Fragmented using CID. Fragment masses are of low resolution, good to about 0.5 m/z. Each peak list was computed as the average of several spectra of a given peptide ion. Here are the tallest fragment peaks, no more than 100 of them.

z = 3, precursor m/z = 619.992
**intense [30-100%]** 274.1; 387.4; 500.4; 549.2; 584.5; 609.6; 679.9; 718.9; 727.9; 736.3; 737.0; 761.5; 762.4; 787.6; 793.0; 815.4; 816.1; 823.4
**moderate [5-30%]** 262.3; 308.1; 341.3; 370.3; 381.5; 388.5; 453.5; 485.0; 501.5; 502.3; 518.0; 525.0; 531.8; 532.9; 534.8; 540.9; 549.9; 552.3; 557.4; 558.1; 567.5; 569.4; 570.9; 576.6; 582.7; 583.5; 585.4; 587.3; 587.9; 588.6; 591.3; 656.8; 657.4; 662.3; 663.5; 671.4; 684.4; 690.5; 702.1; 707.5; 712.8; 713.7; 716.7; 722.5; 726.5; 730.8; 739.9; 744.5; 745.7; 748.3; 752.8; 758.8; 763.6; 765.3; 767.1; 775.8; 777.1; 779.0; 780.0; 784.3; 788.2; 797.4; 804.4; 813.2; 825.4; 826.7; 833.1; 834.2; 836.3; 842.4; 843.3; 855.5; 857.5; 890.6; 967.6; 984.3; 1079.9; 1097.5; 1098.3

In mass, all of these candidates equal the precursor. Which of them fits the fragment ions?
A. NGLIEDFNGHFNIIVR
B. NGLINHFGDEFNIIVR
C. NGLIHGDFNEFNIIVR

Choose C, NGLIHGDFNEFNIIVR.

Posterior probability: 99%
Fragment matches: 387.4 y3; 549.2 b10^2; 736.3 b13^2; 761.5 y6; 787.6 y13^2; 679.9 b12^2; 500.4 y4; 762.4 y6 13C; 274.1 y2; 793.0 b14^2; 842.4 b15^2; 576.6 y9^2; 1097.5 b10; 662.3 y11^2; 388.5 y3 13C; 744.5 y6-17; 730.8 y12^2; 707.5 b7; 485.0 b9^2; 890.6 y7; 501.5 y4 13C